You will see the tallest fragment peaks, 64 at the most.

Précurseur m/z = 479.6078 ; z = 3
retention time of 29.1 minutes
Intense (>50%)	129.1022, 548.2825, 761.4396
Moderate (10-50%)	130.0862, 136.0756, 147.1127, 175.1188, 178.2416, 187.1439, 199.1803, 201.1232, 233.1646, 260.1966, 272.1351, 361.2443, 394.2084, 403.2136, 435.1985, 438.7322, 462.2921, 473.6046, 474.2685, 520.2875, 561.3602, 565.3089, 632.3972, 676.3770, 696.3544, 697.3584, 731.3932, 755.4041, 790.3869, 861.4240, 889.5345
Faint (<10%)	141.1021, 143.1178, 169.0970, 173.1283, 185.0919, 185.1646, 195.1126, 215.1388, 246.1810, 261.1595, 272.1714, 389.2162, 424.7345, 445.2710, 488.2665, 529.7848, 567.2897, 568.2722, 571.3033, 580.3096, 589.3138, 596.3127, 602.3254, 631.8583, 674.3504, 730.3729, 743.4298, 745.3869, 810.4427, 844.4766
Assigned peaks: 147.1127 y1 +K, 260.1966 y2 +L, 361.2443 y3 +T, 462.2921 y4 +T, 561.3602 y5 +V, 632.3972 y6 +A, 761.4396 y7 +E, 889.5345 y8 +K, 445.2710 y8²⁺, 272.1351 b2 +RD, 435.1985 b3 +Y, 548.2825 b4 +L, 676.3770 b5 +K, 403.2136 b6²⁺ +E, 438.7322 b7²⁺ +A, 488.2665 b8²⁺ +V, 589.3138 b10²⁺ +TT, 129.1022 y1-H2O, 130.0862 y1-NH3, 743.4298 y7-H2O, 631.8583 y11-H2O²⁺, 394.2084 b6-H2O²⁺, 529.7848 b9-H2O²⁺, 580.3096 b10-H2O²⁺, 520.2875 a4, 473.6046 precursor-H2O³⁺, 173.1283 internal-VT-CO, 187.1439 internal-TL-CO, 201.1232 internal-VT, 215.1388 internal-TL, 136.0756 Imm-Y
Candidate peptides:
* RDYLKEAVTTLK [99%]
Monoisotopic mass: 1435.8035 Da
Error: -1.3 ppm
Cleavages seen: 10 of 11
Species: Homo sapiens
Measured neutral mass: 1435.802 Da
Residues whose order the peaks leave open: R1-D2

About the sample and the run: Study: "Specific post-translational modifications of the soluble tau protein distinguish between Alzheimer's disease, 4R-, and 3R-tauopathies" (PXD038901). The sample was obtained from Homo sapiens. Conditions of this sample: material: post mortem brain cortex. The protease used was trypsin. The measurements used Orbitrap Fusion Lumos as the mass spectrometer and HCD for fragmentation.